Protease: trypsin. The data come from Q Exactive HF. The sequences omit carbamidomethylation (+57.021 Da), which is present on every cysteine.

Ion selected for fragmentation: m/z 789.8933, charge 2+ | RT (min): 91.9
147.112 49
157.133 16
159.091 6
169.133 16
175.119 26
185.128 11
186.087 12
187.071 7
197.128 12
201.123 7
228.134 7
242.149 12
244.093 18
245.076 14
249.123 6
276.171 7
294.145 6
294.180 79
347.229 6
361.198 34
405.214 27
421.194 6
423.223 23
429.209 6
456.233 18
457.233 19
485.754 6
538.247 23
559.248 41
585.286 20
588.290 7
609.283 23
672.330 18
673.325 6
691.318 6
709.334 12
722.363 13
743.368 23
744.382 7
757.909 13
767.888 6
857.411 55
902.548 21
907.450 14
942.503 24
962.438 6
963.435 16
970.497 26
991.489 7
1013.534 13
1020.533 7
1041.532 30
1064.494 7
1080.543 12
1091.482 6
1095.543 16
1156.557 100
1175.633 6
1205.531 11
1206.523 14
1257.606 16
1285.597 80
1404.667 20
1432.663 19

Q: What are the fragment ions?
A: 147.112 [y_1 +K], 294.180 [y_2 +F], 423.223 [y_3 +E], 538.247 [y_4 +D], 609.283 [y_5 +A], 722.363 [y_6 +L], 907.450 [y_8 +AN], 1020.533 [y_9 +I], 559.248 [b_5], 672.330 [b_6 +I], 743.368 [b_7 +A], 857.411 [b_8 +N], 429.209 [b_8 2+], 970.497 [b_9 +L], 485.754 [b_9 2+], 1041.532 [b_10 +A], 1156.557 [b_11 +D], 1285.597 [b_12 +E], 1432.663 [b_13 +F], 276.171 [y_2-H2O], 405.214 [y_3-H2O], 942.503 [a_9], 1013.534 [a_10], 1257.606 [a_12], 1404.667 [a_13], 157.133 [IA-CO internal], 185.128 [IA internal], 186.087 [AN internal], 187.071 [AD internal], 228.134 [NL internal], 245.076 [ED internal]

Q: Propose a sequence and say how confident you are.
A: TGREDIANLADEFK
Est. probability: 99%